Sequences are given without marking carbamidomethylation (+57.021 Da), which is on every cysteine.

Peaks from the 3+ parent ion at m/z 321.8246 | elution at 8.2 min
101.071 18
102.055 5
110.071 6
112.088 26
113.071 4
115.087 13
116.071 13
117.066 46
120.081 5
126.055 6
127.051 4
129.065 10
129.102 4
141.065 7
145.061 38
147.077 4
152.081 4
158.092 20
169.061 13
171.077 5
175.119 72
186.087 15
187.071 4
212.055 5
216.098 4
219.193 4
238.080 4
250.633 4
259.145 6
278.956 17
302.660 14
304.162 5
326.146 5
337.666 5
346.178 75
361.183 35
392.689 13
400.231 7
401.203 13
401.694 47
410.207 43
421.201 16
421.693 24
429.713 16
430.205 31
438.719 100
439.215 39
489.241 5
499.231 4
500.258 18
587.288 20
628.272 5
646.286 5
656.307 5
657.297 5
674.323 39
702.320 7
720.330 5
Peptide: SGQSSRGER
Conf.: 99%
Formula: C35H62N16O16; Theoretical neutral mass: 962.4530 Da; Precursor error: -1.0 ppm; Intensity explained: 75%; Backbone bonds with an ion: 8 of 8; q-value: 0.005; Taxon: Homo sapiens; Measured neutral mass: 962.452 Da; Order not fixed by the main ion series: none
Peak identities: immonium Q at 101.071, immonium E at 102.055, immonium R-NH3 at 112.088, a2+ at 117.066, b2-H2O+ at 127.051, b2+ at 145.061, y1-NH3+ at 158.092, internal GE-H2O at 169.061, y1+ at 175.119, internal GQ at 186.087, internal GE at 187.071, internal QS at 216.098, y4-NH3++ at 250.633, y4++ at 259.145, y5++ at 302.660, y2+ at 304.162, y6-NH3++ at 337.666, y6++ at 346.178, y3+ at 361.183, y7-H2O++ at 401.203, y7-NH3++ at 401.694, y7++ at 410.207, y8-H2O++ at 429.713, y8-NH3++ at 430.205, y8++ at 438.719, y4-NH3+ at 500.258, y5-NH3+ at 587.288, y6-NH3+ at 674.323

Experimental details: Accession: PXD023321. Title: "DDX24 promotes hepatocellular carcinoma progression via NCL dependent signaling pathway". Sample origin: Homo sapiens. The sample: health: hepatocellular carcinoma; treatment: pull-down with DDX24 promoter DNA probe; extract: streptavidin-agarose pull-down. Protein cleavage by trypsin. How were the spectra acquired? On Q Exactive, using HCD.